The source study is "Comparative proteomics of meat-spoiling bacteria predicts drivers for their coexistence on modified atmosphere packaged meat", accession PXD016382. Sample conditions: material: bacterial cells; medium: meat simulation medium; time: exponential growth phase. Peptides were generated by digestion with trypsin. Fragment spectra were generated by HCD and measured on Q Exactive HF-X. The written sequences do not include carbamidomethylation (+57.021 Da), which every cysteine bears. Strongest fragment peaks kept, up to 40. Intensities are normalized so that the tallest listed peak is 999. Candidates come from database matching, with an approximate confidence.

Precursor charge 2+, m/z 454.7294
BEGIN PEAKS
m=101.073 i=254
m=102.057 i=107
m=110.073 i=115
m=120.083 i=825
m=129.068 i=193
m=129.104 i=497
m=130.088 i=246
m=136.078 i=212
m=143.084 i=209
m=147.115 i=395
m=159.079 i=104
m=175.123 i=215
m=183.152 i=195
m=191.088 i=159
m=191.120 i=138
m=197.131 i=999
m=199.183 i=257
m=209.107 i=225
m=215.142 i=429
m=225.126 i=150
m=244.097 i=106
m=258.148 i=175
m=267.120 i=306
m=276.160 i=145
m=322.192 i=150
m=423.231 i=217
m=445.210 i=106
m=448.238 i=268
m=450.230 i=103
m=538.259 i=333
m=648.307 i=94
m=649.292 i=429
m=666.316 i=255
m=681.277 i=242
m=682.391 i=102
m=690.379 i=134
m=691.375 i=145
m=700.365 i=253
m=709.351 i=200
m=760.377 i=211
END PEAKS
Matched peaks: 147.115: y1 +K, 276.160: y2 +E, 423.231: y3 +F, 538.259: y4 +D, 666.316: y5 +Q, 129.104: y1-H2O, 130.088: y1-NH3, 258.148: y2-H2O, 648.307: y5-H2O, 649.292: y5-NH3, 225.126: b2-H2O, 102.057: a1, 215.142: a2, 101.073: Q immonium, 120.083: F immonium
Leading candidate: EIQDFEK
Certainty: very strong, 99%
PTMs: none
Molecular formula: C40H61N9O15
Error: +17.1 ppm
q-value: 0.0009
Measured neutral mass: 907.444 Da